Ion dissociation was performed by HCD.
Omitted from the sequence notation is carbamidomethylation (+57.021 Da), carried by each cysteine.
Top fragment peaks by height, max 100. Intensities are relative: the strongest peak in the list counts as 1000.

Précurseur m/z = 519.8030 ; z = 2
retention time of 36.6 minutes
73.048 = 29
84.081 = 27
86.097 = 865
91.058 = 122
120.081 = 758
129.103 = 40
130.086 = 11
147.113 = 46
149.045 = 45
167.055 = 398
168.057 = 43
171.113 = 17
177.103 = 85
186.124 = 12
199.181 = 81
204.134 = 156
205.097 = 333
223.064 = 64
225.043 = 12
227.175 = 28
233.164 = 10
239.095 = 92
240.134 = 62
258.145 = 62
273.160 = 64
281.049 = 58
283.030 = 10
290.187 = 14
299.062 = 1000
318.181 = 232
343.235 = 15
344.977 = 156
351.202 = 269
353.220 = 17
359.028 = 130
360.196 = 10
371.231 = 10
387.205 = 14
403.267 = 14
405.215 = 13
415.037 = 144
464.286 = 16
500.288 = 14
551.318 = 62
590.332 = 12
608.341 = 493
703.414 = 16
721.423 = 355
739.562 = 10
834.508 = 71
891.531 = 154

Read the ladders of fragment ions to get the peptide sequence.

The precursor is at m/z 519.8030, its charge is 2+, and its neutral mass is 1037.591 Da.

The y series is read from the C-terminus and starts from water plus a proton (19.018):
y1 147.113: +128.095 = K
y2 204.134: +57.021 = G
y3 351.202: +147.068 = F
y4 464.286: +113.084 = L/I
y5 551.318: +87.032 = S
y6 608.341: +57.023 = G
y7 721.423: +113.082 = L/I
y8 834.508: +113.085 = L/I
y9 891.531: +57.023 = G
MH+ minus the last y ion: 147.07 = F

Starting from a proton (1.007), the b series reads from the N-terminus:
b2 205.097: +204.090 = possibly F + G
b3 318.181: +113.084 = L/I

For the matched peptide, FGLLGSIFGK, the calculated mass is 1037.591 Da. These steps cannot tell L from I.

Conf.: 99%
Ions assigned: 147.113 [y1], 204.134 [y2], 351.202 [y3], 464.286 [y4], 551.318 [y5], 608.341 [y6], 721.423 [y7], 834.508 [y8], 891.531 [y9], 205.097 [b2], 318.181 [b3], 129.103 [y1-H2O], 130.086 [y1-NH3], 186.124 [y2-H2O], 590.332 [y6-H2O], 703.414 [y7-H2O], 177.103 [a2], 290.187 [a3], 171.113 [int. GL], 199.181 [int. LL-CO], 227.175 [int. LL], 240.134 [int. LGS-H2O], 258.145 [int. LGS], 371.231 [int. LLGS], 405.215 [int. GSIF], 84.081 [imm K-NH3], 86.097 [imm L/I], 120.081 [imm F]